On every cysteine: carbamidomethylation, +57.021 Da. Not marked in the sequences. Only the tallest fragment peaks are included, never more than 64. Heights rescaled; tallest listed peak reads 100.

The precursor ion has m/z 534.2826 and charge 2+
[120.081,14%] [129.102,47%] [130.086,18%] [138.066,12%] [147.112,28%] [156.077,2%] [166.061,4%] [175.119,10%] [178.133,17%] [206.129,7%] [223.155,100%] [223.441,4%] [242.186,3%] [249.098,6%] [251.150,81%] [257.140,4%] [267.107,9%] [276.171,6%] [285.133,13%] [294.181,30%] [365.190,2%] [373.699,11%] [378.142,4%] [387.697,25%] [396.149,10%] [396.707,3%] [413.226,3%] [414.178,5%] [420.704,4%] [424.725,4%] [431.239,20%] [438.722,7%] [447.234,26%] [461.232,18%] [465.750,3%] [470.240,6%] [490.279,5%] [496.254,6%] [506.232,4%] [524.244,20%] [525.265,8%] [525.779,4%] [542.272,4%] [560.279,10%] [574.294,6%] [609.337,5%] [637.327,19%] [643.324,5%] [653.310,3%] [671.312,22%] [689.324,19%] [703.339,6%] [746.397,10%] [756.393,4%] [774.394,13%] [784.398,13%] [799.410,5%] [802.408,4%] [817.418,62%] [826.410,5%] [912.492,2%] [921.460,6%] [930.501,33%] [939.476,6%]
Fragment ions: y1 +K (147.112), y2 +F (294.181), y3 +H (431.239), y4 +E (560.279), y5 +E (689.324), y6 +K (817.418), y7 +L (930.501), y7^2 (465.750), b2 +HL (251.150), b5 +KEE (637.327), b6 +H (774.394), b6^2 (387.697), b7 +F (921.460), b7^2 (461.232), y1-H2O (129.102), y1-NH3 (130.086), y2-H2O (276.171), y3-H2O (413.226), y4-H2O (542.272), y5-H2O (671.312), y6-H2O (799.410), y7-H2O (912.492), b4-H2O (490.279), a2 (223.155), a5 (609.337), a6 (746.397), int. LK (242.186), int. EH-H2O (249.098), int. HF-CO (257.140), int. EH (267.107), int. HF (285.133), int. EEH-H2O (378.142), int. EEH (396.149), int. EHF (414.178), int. KEEH (524.244), Imm-F (120.081)
Sequences that fit:
  HLKEEHFK - near certain
Elemental formula: C49H74N14O13; Mass error: -5.0 ppm; Explained intensity: 78%; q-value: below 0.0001; Protein match: 3-oxoacyl-[acyl-carrier-protein] reductase (Cbr4, Q91VT4); Precursor neutral mass: 1066.551 Da

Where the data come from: Organism(s): Mus musculus. Sample conditions: material: male germ cells; time: round spermatids; fraction: fraction 1. Proteins were digested with trypsin. Acquisition details: instrument Q Exactive HF, fragmentation HCD.